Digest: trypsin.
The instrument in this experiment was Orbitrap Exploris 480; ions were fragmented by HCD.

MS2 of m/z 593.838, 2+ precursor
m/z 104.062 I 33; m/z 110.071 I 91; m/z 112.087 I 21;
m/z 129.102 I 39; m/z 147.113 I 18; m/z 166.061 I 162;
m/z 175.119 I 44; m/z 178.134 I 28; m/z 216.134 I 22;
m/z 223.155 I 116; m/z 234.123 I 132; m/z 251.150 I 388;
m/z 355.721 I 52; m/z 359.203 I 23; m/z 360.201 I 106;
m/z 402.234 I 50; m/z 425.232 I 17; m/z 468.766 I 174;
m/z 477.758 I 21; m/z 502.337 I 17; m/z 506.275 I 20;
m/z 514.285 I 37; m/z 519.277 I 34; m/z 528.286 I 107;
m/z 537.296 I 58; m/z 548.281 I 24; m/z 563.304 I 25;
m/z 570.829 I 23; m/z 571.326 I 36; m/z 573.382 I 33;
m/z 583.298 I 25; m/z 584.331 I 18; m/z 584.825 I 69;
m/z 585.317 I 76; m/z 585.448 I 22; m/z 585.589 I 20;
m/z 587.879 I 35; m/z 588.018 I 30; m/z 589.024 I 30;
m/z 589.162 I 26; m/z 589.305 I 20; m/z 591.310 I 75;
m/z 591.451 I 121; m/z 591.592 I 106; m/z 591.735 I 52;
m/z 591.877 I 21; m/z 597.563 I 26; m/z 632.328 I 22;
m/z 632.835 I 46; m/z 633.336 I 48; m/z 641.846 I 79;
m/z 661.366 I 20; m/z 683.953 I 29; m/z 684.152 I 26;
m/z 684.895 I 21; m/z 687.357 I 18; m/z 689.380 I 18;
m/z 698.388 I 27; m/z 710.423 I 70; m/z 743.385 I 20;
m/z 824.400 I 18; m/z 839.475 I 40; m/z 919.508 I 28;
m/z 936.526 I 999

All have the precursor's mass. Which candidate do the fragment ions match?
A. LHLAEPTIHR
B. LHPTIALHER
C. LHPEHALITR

Select C (LHPEHALITR). How many b and y ions does each candidate match? 6 for A, 6 for B and 8 for C.

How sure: probable, 95%
Could also be: LHPEHAIITR (unlikely, 5%)
Annotation (first sequence): 936.526 -> y8, 251.150 -> b2, 468.766 -> y8^2+, 223.155 -> a2, 528.286 -> y9-18^2+, 110.071 -> H immonium, 537.296 -> y9^2+, 355.721 -> y6^2+, 175.119 -> y1, 839.475 -> y7, 919.508 -> y8-17, 548.281 -> int(PEHAL), 112.087 -> R-17 immonium, 661.366 -> int(PEHALI), 502.337 -> y4